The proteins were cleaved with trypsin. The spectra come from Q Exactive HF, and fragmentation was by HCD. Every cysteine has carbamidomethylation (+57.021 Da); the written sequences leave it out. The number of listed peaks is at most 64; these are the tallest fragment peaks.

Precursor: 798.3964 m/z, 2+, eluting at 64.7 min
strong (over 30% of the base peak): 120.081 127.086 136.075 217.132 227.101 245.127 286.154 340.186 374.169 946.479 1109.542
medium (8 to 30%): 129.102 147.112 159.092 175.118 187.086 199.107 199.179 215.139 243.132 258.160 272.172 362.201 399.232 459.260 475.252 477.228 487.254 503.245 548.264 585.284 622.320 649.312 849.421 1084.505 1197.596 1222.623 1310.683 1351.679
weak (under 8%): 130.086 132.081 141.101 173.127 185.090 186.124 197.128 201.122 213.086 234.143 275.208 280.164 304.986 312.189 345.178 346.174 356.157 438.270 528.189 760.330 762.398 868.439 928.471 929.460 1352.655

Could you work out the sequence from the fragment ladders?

From precursor m/z 798.3964 and charge 2+, the neutral mass comes to 1594.778 Da.

y ladder, starting at 19.018 for water plus a proton, read from the C-terminus:
y1 147.112: +128.094 = K
y2 234.143: +87.031 = S
y3 362.201: +128.058 = Q
y4 477.228: +115.027 = D
y5 548.264: +71.036 = A
y6 649.312: +101.048 = T
y7 762.398: +113.086 = L/I
y8 849.421: +87.023 = S
y9 946.479: +97.058 = P
y10 1109.542: +163.063 = Y
y11 1222.623: +113.081 = L/I
y12 1351.679: +129.056 = E
How far from the last y ion to MH+? 244.11 = possibly F + P, or L/I + M, or M(+15.99) + P

b fragments, read from the N-terminus, starting with one proton (1.007):
b2 245.127: +244.120 = possibly F + P, or L/I + M
b3 374.169: +129.042 = E
b4 487.254: +113.085 = L/I

Putting the steps together: {244.120}ELYPSLTADQSK. This is not a full sequence. Any L could be I.

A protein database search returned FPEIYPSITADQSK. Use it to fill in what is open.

Gap 244.120 -> FP (244.121)
Whole peptide: calculated 1594.788 Da, measured 1594.778.

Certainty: 0.99
Ions assigned: {"y1": 147.11, "y2": 234.14, "y3": 362.20, "y4": 477.23, "y5": 548.26, "y6": 649.31, "y7": 762.40, "y8": 849.42, "y9": 946.48, "y10": 1109.54, "y11": 1222.62, "y12": 1351.68, "b2": 245.13, "b3": 374.17, "b4": 487.25, "y1-H2O": 129.10, "y1-NH3": 130.09, "y3-NH3": 345.18, "y9-H2O": 928.47, "b3-H2O": 356.16, "a2": 217.13, "a3": 346.17, "a4": 459.26, "SI-CO internal": 173.13, "PS internal": 185.09, "IT-H2O internal": 197.13, "PE-CO internal": 199.11, "SI internal": 201.12, "IT internal": 215.14, "PE internal": 227.10, "EI internal": 243.13, "PEI internal": 340.19, "PEIY internal": 503.25, "PSITAD internal": 585.28, "F immonium": 120.08, "Y immonium": 136.08}
Probably mixed in: VWILTDDSDIYKK/2 at m/z 798.41, with y2 275.21, b2 286.15, y3 438.27, y7 868.44, y9 1084.51, y10 1197.60, y11 1310.68